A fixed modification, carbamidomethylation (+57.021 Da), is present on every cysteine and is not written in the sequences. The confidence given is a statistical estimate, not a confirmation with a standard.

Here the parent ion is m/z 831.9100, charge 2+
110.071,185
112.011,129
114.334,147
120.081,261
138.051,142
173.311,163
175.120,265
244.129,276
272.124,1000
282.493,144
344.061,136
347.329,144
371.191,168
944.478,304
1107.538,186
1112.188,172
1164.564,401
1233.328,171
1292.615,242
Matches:
1. DGVVQGYFLSTYSAR (fairly confident)
Modified residues: none
Calculated monoisotopic mass: 1661.8049 Da
Explained intensity: 67%
Backbone bonds with an ion: 6 of 14
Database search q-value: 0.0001
Protein's organism: Cupriavidus necator
Order not fixed by the main ion series: D1-V3, F8-A14
Annotation:
110.071,185 = ?
112.011,129 = ?
114.334,147 = ?
120.081,261 = imm(F)
138.051,142 = ?
173.311,163 = ?
175.120,265 = y(1)
244.129,276 = a(3)
272.124,1000 = b(3)
282.493,144 = ?
344.061,136 = ?
347.329,144 = ?
371.191,168 = b(4)
944.478,304 = y(8)
1107.538,186 = y(9)
1112.188,172 = ?
1164.564,401 = y(10)
1233.328,171 = ?
1292.615,242 = y(11)

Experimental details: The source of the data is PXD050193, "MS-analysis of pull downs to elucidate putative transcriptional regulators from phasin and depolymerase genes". Sample source (organism): Cupriavidus necator H16. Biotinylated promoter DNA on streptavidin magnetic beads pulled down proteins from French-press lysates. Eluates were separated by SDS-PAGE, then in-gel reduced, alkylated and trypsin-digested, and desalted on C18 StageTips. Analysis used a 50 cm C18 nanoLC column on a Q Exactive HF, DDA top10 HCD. Digestion was done with trypsin. Mass spectrometer used: Q Exactive HF. Where isotope peaks gave a fragment's charge, it was converted to its singly charged m/z.